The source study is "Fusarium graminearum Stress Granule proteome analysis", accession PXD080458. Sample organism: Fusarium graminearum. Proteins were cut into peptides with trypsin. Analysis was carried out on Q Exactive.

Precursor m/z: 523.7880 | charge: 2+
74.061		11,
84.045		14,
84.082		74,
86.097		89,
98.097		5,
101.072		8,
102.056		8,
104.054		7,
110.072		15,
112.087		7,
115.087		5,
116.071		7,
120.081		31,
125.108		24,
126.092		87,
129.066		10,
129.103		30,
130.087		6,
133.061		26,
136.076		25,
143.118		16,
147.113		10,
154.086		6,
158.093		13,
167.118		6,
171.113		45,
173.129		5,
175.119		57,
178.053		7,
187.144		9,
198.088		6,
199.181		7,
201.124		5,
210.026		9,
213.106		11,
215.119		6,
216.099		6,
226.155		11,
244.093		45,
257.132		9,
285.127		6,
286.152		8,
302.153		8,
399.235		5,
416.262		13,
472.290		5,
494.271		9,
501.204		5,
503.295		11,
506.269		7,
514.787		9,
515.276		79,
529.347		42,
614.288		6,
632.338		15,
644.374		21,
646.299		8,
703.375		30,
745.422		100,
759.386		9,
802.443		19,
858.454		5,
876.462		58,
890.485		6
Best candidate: (+42.01)-KMTDIIQR
Match confidence: highly likely, 90%
Could also be: none
Modified residues: acetylation on the N-terminus; Formula: C44H79N13O14S; Matched intensity: 56%; Bond coverage: 6 of 7; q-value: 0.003; Order not shown by the fragments: I6-Q7
Identified fragments:
- y6, 745.422
- imm L/I, 86.097
- p-NH3²⁺, 515.276
- imm K-NH3, 84.082
- y7, 876.462
- y1, 175.119
- b1, 171.113
- y4, 529.347
- y5, 644.374
- a1, 143.118
- imm Q-NH3, 84.045
- y3, 416.262
- y1-NH3, 158.093
- imm T, 74.061
- p-H2O²⁺, 514.787
- b2, 302.153
- imm Q, 101.072
- y2-NH3, 286.152
- imm M, 104.054
- imm R-NH3, 112.087
- b2-NH3, 285.127
- b5-NH3, 614.288
- b4-NH3, 501.204
- y7-H2O, 858.454
- y3-NH3, 399.235